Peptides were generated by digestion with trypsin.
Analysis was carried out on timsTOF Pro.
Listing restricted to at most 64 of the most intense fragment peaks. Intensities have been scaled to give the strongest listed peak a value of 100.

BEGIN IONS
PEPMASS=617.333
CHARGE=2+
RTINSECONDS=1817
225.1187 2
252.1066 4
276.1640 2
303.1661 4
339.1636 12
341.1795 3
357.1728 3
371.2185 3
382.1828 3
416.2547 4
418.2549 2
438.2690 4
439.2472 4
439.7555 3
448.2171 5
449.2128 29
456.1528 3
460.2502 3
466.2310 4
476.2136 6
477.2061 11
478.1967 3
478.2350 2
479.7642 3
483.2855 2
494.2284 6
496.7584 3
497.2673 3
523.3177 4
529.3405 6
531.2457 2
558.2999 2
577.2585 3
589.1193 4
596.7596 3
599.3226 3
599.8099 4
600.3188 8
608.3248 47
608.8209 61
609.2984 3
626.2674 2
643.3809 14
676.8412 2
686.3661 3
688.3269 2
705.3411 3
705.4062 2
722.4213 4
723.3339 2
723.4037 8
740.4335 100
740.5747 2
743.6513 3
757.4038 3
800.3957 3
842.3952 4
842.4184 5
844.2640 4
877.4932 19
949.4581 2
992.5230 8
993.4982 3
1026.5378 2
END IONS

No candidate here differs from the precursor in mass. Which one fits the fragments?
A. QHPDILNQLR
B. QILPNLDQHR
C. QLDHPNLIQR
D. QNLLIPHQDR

QLDHPNLIQR, option C. The b and y ion matches total 3 for A, 2 for B, 10 for C and 0 for D.

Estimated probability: 99%
Peak labels: y3 = 416.25; y4 = 529.34; y5 = 643.38; y6 = 740.43; y7 = 877.49; y7 2+ = 439.25; y8 = 992.52; y8 2+ = 496.76; b3 = 357.17; b4 = 494.23; y6-NH3 = 723.40; b2-NH3 = 225.12; b3-H2O = 339.16; b4-H2O = 476.21; b4-NH3 = 477.21; b7-H2O = 800.40; precursor-H2O 2+ = 608.32; precursor-NH3 2+ = 608.82; internal PNLI = 438.27